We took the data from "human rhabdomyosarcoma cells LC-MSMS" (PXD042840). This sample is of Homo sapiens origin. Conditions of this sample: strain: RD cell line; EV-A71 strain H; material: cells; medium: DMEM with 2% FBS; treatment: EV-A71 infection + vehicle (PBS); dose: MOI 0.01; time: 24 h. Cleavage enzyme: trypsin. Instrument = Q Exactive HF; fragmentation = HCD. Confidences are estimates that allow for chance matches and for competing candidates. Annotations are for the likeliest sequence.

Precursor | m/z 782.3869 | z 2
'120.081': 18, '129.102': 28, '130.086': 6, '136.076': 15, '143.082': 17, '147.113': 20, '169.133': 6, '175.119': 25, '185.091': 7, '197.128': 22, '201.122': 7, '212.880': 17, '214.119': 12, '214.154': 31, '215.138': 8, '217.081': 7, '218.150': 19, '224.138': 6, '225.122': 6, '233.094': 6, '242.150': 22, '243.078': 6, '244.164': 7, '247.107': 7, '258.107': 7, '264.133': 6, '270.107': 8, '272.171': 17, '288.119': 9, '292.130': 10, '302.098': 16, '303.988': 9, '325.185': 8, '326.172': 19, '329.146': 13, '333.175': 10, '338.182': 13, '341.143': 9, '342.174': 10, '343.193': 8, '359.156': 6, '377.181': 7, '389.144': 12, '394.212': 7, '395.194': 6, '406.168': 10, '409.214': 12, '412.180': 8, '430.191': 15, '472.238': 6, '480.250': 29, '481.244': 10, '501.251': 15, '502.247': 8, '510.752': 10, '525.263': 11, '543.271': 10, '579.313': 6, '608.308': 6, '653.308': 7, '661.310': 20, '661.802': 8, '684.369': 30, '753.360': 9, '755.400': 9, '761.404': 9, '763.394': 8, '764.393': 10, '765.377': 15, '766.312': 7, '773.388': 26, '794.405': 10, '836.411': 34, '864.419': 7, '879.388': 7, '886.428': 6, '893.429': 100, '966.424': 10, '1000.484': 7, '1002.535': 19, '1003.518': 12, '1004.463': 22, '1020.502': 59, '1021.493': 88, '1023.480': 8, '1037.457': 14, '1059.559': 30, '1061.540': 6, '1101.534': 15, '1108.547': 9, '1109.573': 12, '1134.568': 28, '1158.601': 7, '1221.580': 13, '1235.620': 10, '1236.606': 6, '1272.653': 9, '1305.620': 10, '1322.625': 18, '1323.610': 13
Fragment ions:
y1+ +R 175.119
y2+ +Y 338.182
y3+ +A 409.214
y4+ +A 480.250
y5+ +Q 608.308
y7+ +PM 836.411
y8+ +G 893.429
y9+ +Q 1021.493
y10+ +L 1134.568
y11+ +T 1235.620
b2+ +AA 143.082
b3+ +A 214.119
b4+ +D 329.146
b5+ +T 430.191
b6+ +L 543.271
y9-NH3+ 1004.463
b5-H2O+ 412.180
b6-H2O+ 525.263
prec-H2O++ 773.388
internal-AAD 258.107
internal-ADT-H2O 270.107
internal-ADT 288.119
internal-AADT 359.156
immonium Y 136.076
Suggested sequence: AAADTLQGPMQAAYR 99%
Modifications: none
Formula: C66H106N20O22S
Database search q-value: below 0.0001
Taxon: Homo sapiens
Residues whose order the peaks leave open: P9-M10